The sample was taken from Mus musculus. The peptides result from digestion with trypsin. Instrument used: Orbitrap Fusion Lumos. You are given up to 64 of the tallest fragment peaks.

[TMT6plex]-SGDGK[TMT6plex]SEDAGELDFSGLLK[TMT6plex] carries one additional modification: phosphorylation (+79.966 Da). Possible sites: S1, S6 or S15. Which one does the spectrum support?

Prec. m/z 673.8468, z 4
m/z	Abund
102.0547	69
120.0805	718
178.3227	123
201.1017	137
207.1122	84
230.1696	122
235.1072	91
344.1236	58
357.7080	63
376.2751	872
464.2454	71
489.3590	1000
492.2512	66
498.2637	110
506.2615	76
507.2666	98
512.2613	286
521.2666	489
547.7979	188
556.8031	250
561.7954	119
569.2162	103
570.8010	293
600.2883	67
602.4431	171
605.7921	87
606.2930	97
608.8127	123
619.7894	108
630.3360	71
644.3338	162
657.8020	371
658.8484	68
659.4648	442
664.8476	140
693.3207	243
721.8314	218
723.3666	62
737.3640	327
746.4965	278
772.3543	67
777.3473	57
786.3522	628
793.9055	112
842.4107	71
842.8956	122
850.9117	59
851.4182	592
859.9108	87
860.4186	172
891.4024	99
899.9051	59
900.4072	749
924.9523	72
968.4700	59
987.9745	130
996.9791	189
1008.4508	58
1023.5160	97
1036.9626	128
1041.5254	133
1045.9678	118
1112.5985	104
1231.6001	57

The site is S1: [TMT6plex]-S[Phospho]GDGK[TMT6plex]SEDAGELDFSGLLK[TMT6plex]. When tested against b5^2+ at 492.2512 and b3 at 569.2162, the placement at S1 holds and the placement at S6 does not. Judged by b8^2+ at 657.8020, b11^2+ at 786.3522 and b13^2+ at 900.4072, the fit is to S1 and not to S15.

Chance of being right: 99%
Fragment matches:
- 376.2751: y1
- 489.3590: y2
- 602.4431: y3
- 659.4648: y4
- 746.4965: y5
- 569.2162: b3
- 492.2512: b5^2+
- 600.2883: b7^2+
- 657.8020: b8^2+
- 693.3207: b9^2+
- 721.8314: b10^2+
- 786.3522: b11^2+
- 842.8956: b12^2+
- 900.4072: b13^2+
- 1045.9678: b16^2+
- 608.8127: b8-H3PO4^2+
- 644.3338: b9-H3PO4^2+
- 737.3640: b11-H3PO4^2+
- 777.3473: b11-H2O^2+
- 793.9055: b12-H3PO4^2+
- 851.4182: b13-H3PO4^2+
- 891.4024: b13-H2O^2+
- 924.9523: b14-H3PO4^2+
- 968.4700: b15-H3PO4^2+
- 1008.4508: b15-H2O^2+
- 996.9791: b16-H3PO4^2+
- 1036.9626: b16-H2O^2+
- 207.1122: int FS-CO
- 235.1072: int FS
- 102.0547: Imm-E
- 120.0805: Imm-F
- 230.1696: whole tag